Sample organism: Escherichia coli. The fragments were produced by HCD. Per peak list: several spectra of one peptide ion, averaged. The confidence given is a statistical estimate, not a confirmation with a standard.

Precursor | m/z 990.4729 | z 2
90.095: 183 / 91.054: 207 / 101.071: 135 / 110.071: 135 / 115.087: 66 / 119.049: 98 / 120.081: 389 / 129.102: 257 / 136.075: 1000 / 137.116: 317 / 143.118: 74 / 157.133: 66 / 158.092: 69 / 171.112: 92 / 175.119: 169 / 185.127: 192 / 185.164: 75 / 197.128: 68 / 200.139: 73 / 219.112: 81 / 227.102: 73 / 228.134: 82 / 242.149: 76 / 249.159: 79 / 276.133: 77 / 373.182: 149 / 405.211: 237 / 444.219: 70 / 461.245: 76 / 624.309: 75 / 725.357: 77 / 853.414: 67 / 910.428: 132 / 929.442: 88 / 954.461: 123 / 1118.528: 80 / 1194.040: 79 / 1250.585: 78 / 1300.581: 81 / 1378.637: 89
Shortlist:
1. VAF[Deamidated]AGLK[Deamidated]FQDVGSFDYGR[Deamidated] [uncertain]
2. VAF[Deamidated]AGLK[Deamidated]FQ[Deamidated]DVGSFDYGR [outside chance]
The peaks do not settle the modification site.
Identified fragments (best match): {"101.071": "Imm-Q", "120.081": "Imm-F", "136.075": "Imm-Y", "143.118": "a2", "158.092": "y1-H2O", "171.112": "b2", "242.149": "internal-AGL", "405.211": "internal-K[Deamidated]FQ"}